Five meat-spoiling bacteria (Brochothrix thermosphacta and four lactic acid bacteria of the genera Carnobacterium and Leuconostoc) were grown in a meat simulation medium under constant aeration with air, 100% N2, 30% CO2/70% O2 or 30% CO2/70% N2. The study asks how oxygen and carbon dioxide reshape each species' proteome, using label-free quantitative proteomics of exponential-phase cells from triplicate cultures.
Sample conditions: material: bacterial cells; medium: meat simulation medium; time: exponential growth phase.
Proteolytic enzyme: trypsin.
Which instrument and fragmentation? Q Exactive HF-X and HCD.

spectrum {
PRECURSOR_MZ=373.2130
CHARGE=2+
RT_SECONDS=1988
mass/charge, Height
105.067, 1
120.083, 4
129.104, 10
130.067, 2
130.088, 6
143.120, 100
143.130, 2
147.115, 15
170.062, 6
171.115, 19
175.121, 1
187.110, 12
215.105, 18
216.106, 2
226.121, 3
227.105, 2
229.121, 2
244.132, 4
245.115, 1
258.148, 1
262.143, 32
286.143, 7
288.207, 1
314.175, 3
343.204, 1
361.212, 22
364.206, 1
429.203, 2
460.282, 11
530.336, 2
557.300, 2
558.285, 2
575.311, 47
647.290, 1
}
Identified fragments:
- y1 +K, 147.115
- y2 +D, 262.143
- y3 +V, 361.212
- y4 +V, 460.282
- y5 +D, 575.311
- b2 +GL, 171.115
- b3 +D, 286.143
- y1-H2O, 129.104
- y1-NH3, 130.088
- y2-H2O, 244.132
- y2-NH3, 245.115
- y3-H2O, 343.204
- y5-H2O, 557.300
- y5-NH3, 558.285
- a2, 143.120
- a3, 258.148
- precursor-H2O++, 364.206
- int(DV-CO), 187.110
- int(DV), 215.105
- int(LD), 229.121
- int(DVV), 314.175
- int(DVVD), 429.203
Interpretation: GLDVVDK
ID confidence: confident, 99%
Elemental formula: C32H56N8O12 | Precursor mass error: +13.0 ppm | Explained intensity: 92% | Precursor neutral mass: 744.411 Da | Order taken from the database: G1-L2